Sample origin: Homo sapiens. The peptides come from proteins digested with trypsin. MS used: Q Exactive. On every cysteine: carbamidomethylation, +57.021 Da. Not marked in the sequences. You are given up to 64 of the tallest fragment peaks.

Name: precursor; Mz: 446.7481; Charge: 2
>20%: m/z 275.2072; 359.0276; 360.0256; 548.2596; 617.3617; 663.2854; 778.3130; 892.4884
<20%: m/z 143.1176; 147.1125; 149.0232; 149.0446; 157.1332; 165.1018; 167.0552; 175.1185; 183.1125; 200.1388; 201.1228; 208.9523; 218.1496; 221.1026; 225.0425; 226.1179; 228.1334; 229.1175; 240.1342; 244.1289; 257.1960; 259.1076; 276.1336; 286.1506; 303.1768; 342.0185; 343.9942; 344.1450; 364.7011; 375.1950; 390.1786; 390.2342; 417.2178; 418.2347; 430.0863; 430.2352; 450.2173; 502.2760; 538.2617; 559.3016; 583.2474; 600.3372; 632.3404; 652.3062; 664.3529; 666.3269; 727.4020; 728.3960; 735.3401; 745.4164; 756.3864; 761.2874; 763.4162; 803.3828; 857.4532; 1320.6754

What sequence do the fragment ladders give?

The 2+ precursor at m/z 446.7481 corresponds to a neutral mass of 891.482 Da.

Reading the y ions from the C-terminus, with water plus a proton (19.018) as the start:
y1 147.1125: +128.0947 = K
y2 275.2072: +128.0947 = K
y3 390.2342: +115.0270 = D
y5 617.3617: +227.1275 = a gap (could be A + R, or L/I + N, or Q + V, in either order)
y6 745.4164: +128.0547 = Q
Interval from the last y ion to the full peptide (MH+): 147.07 = F

Start at 1.007 (a proton) and follow the b series from the N-terminus:
b2 276.1336: +275.1263 = a gap (could be F + Q, or K + M(+15.99), in either order)
b3 390.1786: +114.0450 = N

b 390.1786 plus y 390.2342 differs from the neutral mass plus two protons by 113.08 = L/I

FQNLDKK matches; calculated mass 891.481 Da. These steps cannot tell L from I.

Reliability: 99%
Identified fragments:
m/z 147.1125: y1
m/z 257.1960: y2-H2O
m/z 259.1076: b2-NH3
m/z 275.2072: y2
m/z 276.1336: b2
m/z 364.7011: y6-NH3^2
m/z 390.1786: b3
m/z 390.2342: y3
m/z 600.3372: y5-NH3
m/z 617.3617: y5
m/z 727.4020: y6-H2O
m/z 728.3960: y6-NH3
m/z 745.4164: y6
m/z 892.4884: precursor